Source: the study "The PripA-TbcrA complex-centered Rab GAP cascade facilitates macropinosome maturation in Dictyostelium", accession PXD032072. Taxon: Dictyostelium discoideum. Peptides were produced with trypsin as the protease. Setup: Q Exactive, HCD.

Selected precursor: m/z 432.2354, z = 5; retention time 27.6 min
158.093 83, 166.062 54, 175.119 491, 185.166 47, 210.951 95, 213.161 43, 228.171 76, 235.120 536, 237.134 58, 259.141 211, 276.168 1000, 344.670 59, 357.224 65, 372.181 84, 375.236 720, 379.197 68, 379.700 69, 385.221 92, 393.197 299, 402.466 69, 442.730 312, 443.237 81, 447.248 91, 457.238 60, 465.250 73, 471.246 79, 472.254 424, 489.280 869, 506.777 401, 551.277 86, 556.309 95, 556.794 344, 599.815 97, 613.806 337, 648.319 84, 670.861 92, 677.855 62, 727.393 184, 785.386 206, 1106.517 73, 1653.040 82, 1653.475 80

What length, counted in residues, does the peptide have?
A total of 18 residues.

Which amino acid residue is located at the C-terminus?
Arginine [R].

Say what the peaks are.
158.09  y(1)-NH3
175.12  y(1)
185.17  int(VL-CO)
213.16  int(VL)
228.17  b(2)
235.12  int(PH)
237.13  int(HV)
259.14  y(2)-NH3
276.17  y(2)
357.22  y(3)-H2O
372.18  int(PHH)
375.24  y(3)
447.25  b(11)+++
465.25  int(HVLD)
472.25  y(4)-NH3
489.28  y(4)
506.78  b(8)++
551.28  int(HHYI)
556.31  b(9)++
727.39  b(12)++
785.39  int(PHHYIH)

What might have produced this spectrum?
- VKPHHYIHVLDNNTNVTR (0.99)

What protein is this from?
Major vault protein beta (mvpB, P54659), residues 13 to 30.